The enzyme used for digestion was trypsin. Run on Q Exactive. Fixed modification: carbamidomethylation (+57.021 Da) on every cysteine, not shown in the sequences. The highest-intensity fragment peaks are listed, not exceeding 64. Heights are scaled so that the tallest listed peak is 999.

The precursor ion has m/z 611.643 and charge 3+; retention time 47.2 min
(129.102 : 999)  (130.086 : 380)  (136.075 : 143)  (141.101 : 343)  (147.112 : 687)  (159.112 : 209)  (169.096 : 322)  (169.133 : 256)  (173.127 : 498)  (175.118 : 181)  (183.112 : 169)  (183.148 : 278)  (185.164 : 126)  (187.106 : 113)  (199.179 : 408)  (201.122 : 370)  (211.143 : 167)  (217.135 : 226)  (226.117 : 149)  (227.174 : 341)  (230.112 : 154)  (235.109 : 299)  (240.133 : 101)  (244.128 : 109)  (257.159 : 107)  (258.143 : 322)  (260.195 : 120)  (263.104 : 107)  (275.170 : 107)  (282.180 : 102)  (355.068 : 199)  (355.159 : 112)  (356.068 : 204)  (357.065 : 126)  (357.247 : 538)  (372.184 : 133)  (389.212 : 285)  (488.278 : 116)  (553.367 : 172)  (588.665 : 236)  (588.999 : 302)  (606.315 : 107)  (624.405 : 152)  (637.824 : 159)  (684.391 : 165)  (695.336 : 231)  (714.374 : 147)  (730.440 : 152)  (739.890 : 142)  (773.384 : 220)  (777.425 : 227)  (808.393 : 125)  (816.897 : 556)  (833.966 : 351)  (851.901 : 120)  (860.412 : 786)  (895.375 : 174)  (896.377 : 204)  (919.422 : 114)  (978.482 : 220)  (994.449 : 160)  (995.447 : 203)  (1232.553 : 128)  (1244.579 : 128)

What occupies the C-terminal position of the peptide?
Lysine, K.

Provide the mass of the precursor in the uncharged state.
By the relation M = (m/z − 1.00728) × 3, M is 1831.907 Da.

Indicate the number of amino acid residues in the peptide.
It has 16 residues.

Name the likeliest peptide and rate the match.
ISSGVDEFRQPEVNQK
Match confidence: confident, 99%

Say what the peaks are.
129.102 = y1-18; 130.086 = y1-17; 147.112 = y1; 173.127 = a2; 183.112 = b2-18; 201.122 = b2; 226.117 = internal SGV-18; 244.128 = internal SGV; 257.159 = y2-18; 258.143 = y2-17; 275.170 = y2; 355.159 = internal QPE; 372.184 = y3-17; 389.212 = y3; 488.278 = y4; 637.824 = y10^2; 695.336 = y11^2; 714.374 = y6; 773.384 = y13^2; 816.897 = y14^2; 851.901 = y15-17^2; 860.412 = y15^2
Further peaks fit a co-eluting peptide: APLADKKEETQAPVPLK [z=3] - 169.096 = b2; 260.195 = y2; 282.180 = b3; 357.247 = y3; 553.367 = y5; 624.405 = y6